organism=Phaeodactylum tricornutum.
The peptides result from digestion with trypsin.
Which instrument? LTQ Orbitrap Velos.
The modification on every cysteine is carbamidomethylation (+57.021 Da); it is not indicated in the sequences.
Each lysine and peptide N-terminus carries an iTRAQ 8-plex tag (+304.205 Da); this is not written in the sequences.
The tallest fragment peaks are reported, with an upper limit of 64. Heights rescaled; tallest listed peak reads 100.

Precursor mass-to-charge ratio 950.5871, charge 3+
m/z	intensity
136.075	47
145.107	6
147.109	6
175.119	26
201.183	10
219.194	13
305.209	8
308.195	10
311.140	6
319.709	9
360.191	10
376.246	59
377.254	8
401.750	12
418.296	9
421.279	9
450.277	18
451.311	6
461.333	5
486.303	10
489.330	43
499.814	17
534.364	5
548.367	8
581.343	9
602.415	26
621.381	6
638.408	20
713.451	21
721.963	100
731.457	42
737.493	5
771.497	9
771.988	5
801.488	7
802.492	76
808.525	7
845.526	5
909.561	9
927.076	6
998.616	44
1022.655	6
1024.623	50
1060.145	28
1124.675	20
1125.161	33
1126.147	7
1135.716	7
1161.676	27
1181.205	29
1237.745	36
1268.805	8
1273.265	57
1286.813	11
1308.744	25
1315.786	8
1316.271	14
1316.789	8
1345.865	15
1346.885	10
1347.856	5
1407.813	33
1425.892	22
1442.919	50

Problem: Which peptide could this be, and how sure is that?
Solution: AILQ(deam)APVYFVPPLLLTAVPPIRR
Probability: 0.99

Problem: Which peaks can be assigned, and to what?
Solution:
- 136.075: Y immonium
- 175.119: y1
- 308.195: int PPL
- 311.140: int YF
- 319.709: y5²⁺
- 360.191: int PVY
- 376.246: b1
- 421.279: int PPLL
- 461.333: a2
- 489.330: b2
- 534.364: int PPLLL
- 602.415: b3
- 621.381: y5-NH3
- 638.408: y5
- 713.451: b4-H2O
- 721.963: y13²⁺
- 731.457: b4
- 771.497: y14²⁺
- 802.492: b5
- 808.525: y7
- 909.561: y8
- 998.616: b7
- 1022.655: y9
- 1024.623: y18²⁺
- 1060.145: y19²⁺
- 1124.675: y20²⁺
- 1135.716: y10
- 1161.676: b8
- 1181.205: y21²⁺
- 1237.745: y22²⁺
- 1308.744: b9
- 1345.865: y12
- 1407.813: b10
- 1425.892: y13-NH3
- 1442.919: y13

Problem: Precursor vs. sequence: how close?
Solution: The error is +5.1 ppm, given a calculated m/z of 950.5823.

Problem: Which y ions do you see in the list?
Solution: y1, y5, y7, y8, y9, y10, y12, y13, y14, y18, y19, y20, y21 and y22.